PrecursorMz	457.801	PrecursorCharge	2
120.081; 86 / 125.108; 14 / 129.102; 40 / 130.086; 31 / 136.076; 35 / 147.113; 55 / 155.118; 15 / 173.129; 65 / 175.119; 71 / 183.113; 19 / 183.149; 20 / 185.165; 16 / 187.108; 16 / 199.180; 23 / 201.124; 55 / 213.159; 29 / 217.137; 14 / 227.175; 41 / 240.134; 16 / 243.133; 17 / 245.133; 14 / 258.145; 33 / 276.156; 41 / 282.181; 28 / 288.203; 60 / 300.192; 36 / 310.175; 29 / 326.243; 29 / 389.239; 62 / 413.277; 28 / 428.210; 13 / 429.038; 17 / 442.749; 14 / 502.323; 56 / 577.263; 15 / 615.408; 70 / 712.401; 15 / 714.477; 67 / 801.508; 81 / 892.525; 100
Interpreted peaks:
147.113 y1 +K
276.156 y2 +E
389.239 y3 +L
502.323 y4 +L
615.408 y5 +L
714.477 y6 +V
801.508 y7 +S
201.124 b2 +LS
300.192 b3 +V
413.277 b4 +L
129.102 y1-H2O
130.086 y1-NH3
258.145 y2-H2O
183.113 b2-H2O
282.181 b3-H2O
173.129 a2
185.165 internal-VL-CO
187.108 internal-SV
199.180 internal-LL-CO
213.159 internal-VL
227.175 internal-LL
243.133 internal-LE
326.243 internal-VLL
Match: LSVLLLEK (99%)
Elemental formula: C43H79N9O12
Calculated mass: 913.5848 Da
Source protein: Triokinase/FMN cyclase (TKFC, Q3LXA3)
Residues: 435-442
Precursor neutral mass: 913.587 Da
Residues the ladder does not order: none

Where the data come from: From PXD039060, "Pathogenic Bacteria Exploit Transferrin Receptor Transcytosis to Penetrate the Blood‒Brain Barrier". In terms of species, the sample is from Homo sapiens. Bacteria cross-linked to magnetic beads infected HBMECs (4 h); cells lysed by needle, bacteria-containing vesicles isolated magnetically, boiled in SDS buffer, SDS-PAGE; LC-MS/MS on Q Exactive HF, Proteome Discoverer. Sample conditions: strain: HBMEC (human brain microvascular endothelial cells). Proteins were proteolysed with trypsin. MS2 spectra: HCD, acquired on Q Exactive HF.